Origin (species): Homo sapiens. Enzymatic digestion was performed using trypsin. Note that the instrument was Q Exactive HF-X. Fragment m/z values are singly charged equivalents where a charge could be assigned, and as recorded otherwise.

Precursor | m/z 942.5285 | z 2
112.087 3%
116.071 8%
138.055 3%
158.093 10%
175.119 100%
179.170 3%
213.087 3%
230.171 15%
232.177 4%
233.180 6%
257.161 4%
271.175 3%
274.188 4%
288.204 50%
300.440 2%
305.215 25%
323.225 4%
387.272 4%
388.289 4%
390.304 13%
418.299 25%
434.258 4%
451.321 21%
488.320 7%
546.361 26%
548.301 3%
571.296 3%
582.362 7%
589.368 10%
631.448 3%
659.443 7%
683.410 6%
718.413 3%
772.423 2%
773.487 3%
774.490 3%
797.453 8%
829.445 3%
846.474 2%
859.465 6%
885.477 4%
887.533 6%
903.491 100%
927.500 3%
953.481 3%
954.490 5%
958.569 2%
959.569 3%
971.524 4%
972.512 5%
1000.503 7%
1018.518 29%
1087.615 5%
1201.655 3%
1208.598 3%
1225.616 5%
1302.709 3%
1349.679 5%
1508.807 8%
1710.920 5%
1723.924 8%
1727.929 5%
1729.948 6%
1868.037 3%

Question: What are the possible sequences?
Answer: [+304.2071]-IQINNAENTMK[+304.2071]
Probability correct: 0.99
Other possibilities: nothing close

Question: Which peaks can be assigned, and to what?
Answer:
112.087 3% [none]
116.071 8% [none]
138.055 3% [none]
158.093 10% [none]
175.119 100% [none]
179.170 3% [none]
213.087 3% [none]
230.171 15% [none]
232.177 4% [none]
233.180 6% [none]
257.161 4% [none]
271.175 3% [none]
274.188 4% [none]
288.204 50% [none]
300.440 2% [none]
305.215 25% [cleaved tag]
323.225 4% [none]
387.272 4% [none]
388.289 4% [none]
390.304 13% [a1]
418.299 25% [b1]
434.258 4% [none]
451.321 21% [y1]
488.320 7% [none]
546.361 26% [b2]
548.301 3% [none]
571.296 3% [none]
582.362 7% [y2]
589.368 10% [none]
631.448 3% [a3]
659.443 7% [b3]
683.410 6% [y3]
718.413 3% [none]
772.423 2% [none]
773.487 3% [b4]
774.490 3% [none]
797.453 8% [y4]
829.445 3% [none]
846.474 2% [none]
859.465 6% [none]
885.477 4% [none]
887.533 6% [b5]
903.491 100% [none]
927.500 3% [none]
953.481 3% [none]
954.490 5% [none]
958.569 2% [b6]
959.569 3% [b6 isotope]
971.524 4% [none]
972.512 5% [none]
1000.503 7% [none]
1018.518 29% [none]
1087.615 5% [b7]
1201.655 3% [b8]
1208.598 3% [y8-NH3]
1225.616 5% [y8]
1302.709 3% [b9]
1349.679 5% [none]
1508.807 8% [none]
1710.920 5% [none]
1723.924 8% [none]
1727.929 5% [none]
1729.948 6% [none]
1868.037 3% [none]

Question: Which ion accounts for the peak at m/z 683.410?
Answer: m/z 683.410 is due to y3, that is, the last 3 residues (TMK), charge 1+.